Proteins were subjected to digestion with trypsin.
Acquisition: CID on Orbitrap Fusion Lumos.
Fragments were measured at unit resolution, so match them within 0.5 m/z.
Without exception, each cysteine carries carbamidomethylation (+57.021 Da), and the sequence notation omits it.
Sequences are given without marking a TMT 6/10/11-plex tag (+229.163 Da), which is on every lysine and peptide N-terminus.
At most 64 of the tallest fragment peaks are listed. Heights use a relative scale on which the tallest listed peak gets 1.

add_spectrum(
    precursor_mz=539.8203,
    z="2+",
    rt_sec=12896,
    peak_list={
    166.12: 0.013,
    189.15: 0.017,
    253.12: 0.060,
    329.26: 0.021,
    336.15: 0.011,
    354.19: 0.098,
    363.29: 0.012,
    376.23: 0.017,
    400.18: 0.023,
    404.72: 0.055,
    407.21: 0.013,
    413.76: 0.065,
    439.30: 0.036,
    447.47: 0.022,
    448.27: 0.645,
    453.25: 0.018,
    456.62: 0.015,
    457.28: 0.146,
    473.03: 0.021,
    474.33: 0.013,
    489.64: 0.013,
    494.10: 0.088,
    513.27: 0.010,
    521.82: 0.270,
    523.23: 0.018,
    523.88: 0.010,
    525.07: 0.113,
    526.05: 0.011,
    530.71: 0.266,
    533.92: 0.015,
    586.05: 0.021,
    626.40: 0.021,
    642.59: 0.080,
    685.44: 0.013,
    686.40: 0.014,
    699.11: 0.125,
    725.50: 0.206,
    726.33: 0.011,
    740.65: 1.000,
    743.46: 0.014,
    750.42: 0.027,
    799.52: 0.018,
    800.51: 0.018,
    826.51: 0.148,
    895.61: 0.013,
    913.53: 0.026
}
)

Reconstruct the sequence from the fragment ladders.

Precursor (2+) at m/z 539.8203: neutral mass 1077.626 Da.

y series, reading in from the C-terminus, initial value water plus a proton (19.018):
y1 166.12: +147.10 = F
y2 253.12: +87.00 = S
y3 354.19: +101.07 = T
y? 750.42: +396.23 = an unresolved gap
Interval from the last y ion to the full peptide (MH+): 328.21 = V with the terminal +229.16

Beginning at a proton (1.007), read the b ions from the N-terminus:
b1 329.26: +328.25 = V with the terminal +229.16
b? 626.40: +297.14 = a gap, perhaps C(+57.02) + H
b? 725.50: +99.10 = V
b? 826.51: +101.01 = T
b? 913.53: +87.02 = S
From the end of the b ladder to the whole peptide (MH+, less water): 147.09 = F

What the steps support is V<gap 297.14>VTSF; they leave the rest open.

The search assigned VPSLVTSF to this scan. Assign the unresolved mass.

297.14 Da is PSL, whose residues add up to 297.169.
Calculated mass 1077.627 Da; observed 1077.626 Da.

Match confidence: 99%
Peak labels:
530.71 → prec-H2O^2
725.50 → b5
826.51 → b6
354.19 → y3
253.12 → y2
750.42 → y7
913.53 → b7
329.26 → b1
626.40 → b4
166.12 → y1
726.33 → b5 13C